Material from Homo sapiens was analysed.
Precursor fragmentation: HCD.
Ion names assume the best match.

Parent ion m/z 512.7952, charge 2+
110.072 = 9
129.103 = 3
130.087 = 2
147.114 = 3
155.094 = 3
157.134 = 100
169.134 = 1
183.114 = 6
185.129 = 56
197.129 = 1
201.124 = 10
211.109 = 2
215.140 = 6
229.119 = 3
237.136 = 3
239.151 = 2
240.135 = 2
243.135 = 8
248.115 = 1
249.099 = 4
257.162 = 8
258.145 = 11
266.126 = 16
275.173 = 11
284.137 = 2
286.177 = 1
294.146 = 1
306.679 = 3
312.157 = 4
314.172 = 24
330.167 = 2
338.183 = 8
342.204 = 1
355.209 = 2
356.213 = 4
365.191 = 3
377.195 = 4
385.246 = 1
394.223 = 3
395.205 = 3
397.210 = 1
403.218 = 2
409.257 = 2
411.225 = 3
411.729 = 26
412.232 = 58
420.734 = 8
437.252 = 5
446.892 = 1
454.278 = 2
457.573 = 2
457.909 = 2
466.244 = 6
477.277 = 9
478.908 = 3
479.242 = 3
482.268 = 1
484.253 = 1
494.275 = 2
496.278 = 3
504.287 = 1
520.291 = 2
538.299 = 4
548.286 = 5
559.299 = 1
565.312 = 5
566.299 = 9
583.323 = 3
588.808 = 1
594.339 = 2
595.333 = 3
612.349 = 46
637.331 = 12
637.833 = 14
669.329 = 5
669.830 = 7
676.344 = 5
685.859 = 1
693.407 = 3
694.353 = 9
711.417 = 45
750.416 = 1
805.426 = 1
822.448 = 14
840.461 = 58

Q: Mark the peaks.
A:
mz,ion
110.072,imm(H)
129.103,y1-H2O
130.087,y1-NH3
147.114,y1
157.134,a2
183.114,VT-H2O internal
185.129,b2
201.124,VT internal
211.109,EV-H2O internal
215.140,LE-CO internal
229.119,EV internal
237.136,VH internal
243.135,LE internal
257.162,y2-H2O
258.145,y2-NH3
266.126,HQ internal
275.173,y2
286.177,a3
306.679,y5++
312.157,EVT-H2O internal
314.172,b3
330.167,EVT internal
338.183,TVH internal
342.204,LEV internal
356.213,y6++
394.223,y3-H2O
395.205,y3-NH3
411.729,y7-H2O++
412.232,y3
420.734,y7++
437.252,VTVH internal
466.244,TVHQ internal
477.277,y8++
494.275,y4-NH3
496.278,b5-H2O
594.339,y5-H2O
612.349,y5
693.407,y6-H2O
711.417,y6
750.416,b7
822.448,y7-H2O
840.461,y7

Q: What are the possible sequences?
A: ALEVTVHQK
ID confidence: very strong

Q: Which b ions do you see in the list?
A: b2, b3 and b7.

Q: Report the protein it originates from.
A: Signal-regulatory protein gamma (SIRPG, Q9P1W8), residues 344 to 352.

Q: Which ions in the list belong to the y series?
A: y1, y2, y3, y5, y6, y7 and y8.